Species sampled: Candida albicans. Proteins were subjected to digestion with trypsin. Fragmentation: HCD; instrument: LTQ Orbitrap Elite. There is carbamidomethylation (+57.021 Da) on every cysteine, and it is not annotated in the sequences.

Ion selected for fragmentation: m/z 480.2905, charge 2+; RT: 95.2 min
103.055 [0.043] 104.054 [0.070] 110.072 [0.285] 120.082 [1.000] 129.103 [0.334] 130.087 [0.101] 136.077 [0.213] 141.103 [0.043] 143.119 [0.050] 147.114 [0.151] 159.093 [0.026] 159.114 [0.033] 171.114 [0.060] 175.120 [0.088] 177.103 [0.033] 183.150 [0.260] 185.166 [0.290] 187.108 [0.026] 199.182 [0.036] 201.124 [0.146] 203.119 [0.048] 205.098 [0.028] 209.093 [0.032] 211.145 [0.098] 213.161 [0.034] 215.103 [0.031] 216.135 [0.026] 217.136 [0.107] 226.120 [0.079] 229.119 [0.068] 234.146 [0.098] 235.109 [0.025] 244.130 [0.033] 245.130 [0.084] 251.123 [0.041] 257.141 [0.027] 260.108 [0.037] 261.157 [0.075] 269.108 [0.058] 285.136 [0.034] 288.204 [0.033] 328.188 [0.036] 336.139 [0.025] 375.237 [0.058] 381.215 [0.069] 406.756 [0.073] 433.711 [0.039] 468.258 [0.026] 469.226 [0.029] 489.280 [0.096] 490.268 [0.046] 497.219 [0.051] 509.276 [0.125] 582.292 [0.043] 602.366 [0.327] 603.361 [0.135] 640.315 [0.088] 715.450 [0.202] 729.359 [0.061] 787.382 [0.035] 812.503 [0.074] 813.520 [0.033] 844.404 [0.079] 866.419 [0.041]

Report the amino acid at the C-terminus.
Arginine [R].

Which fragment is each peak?
175.120 → y1 +R
288.204 → y2 +L
375.237 → y3 +S
489.280 → y4 +N
602.366 → y5 +L
715.450 → y6 +I
812.503 → y7 +P
406.756 → y7^2
245.130 → b2 +FP
217.136 → a2
120.082 → immonium F

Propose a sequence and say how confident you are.
FPILNSLR
Posterior probability: 99%
Probably co-isolated: LGFMGAFSK (2+, m/z 479.25): y1 147.114, b2 171.114, y2 234.146, y3 381.215, y5 509.276, y6 640.315, y7 787.382, y8 844.404